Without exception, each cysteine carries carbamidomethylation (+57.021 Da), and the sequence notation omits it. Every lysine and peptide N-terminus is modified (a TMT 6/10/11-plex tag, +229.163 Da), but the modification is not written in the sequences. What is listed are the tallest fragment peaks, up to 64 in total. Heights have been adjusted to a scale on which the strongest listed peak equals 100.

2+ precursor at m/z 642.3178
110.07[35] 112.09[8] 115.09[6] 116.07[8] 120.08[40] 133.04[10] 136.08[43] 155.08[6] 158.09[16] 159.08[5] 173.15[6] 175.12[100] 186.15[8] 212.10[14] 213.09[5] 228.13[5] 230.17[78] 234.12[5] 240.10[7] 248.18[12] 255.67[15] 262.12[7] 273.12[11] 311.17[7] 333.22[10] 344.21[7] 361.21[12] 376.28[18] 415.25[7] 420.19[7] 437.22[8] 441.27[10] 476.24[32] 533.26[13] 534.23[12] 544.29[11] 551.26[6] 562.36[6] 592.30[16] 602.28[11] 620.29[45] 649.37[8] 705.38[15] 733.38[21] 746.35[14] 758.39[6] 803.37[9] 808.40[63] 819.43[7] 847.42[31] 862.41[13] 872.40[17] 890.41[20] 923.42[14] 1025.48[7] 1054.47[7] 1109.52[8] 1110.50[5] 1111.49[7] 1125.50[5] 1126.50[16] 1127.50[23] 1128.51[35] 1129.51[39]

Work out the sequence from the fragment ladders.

The precursor at m/z 642.3178, charge 2+, has a neutral mass of 1282.621 Da.

y-ion ladder, read starting at the C-terminus, from H2O plus a proton (19.018):
y1 175.12: +156.10 = R
y3 437.22: +262.10 = a gap consistent with D + F, or M + M
y4 551.26: +114.04 = N
y ion 808.40: +257.14 = a gap consistent with R + T
y ion 923.42: +115.02 = D
Final y -> MH+: 360.21 = M with the terminal +229.16

b ladder from the N-terminus, baseline proton = 1.007:
b1 361.21: +360.20 = M with the terminal +229.16
b2 476.24: +115.03 = D
b3 533.26: +57.02 = G
b4 620.29: +87.03 = S
b5 733.38: +113.09 = L/I
b6 847.42: +114.04 = N
b8 1109.52: +262.10 = a gap consistent with D + F, or M + M
Remaining mass between the last b ion and MH+ - H2O: 156.10 = R

That gives MDGSLN<262.10>R; these steps do not settle the rest. L = Leu or Ile.

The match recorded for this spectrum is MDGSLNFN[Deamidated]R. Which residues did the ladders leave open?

FN[Deamidated] accounts for the 262.10 gap (calc. 262.095).
The whole peptide comes to 1282.618 Da, against 1282.621 measured.

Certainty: near certain, 99%
Assignments: [(175.12, "y1+"), (230.17, "whole tag"), (808.40, "y7+"), (620.29, "b4+"), (120.08, "immonium F"), (476.24, "b2+"), (847.42, "b6+"), (733.38, "b5+"), (158.09, "y1-NH3+"), (592.30, "a4+"), (705.38, "a5+"), (923.42, "y8+"), (533.26, "b3+"), (534.23, "y4-NH3+"), (361.21, "b1+"), (273.12, "y2-NH3+"), (602.28, "b4-H2O+"), (333.22, "a1+"), (1109.52, "b8+"), (112.09, "immonium R-NH3"), (437.22, "y3+"), (420.19, "y3-NH3+"), (262.12, "internal NF"), (819.43, "a6+"), (551.26, "y4+"), (234.12, "internal NF-CO"), (228.13, "internal LN")]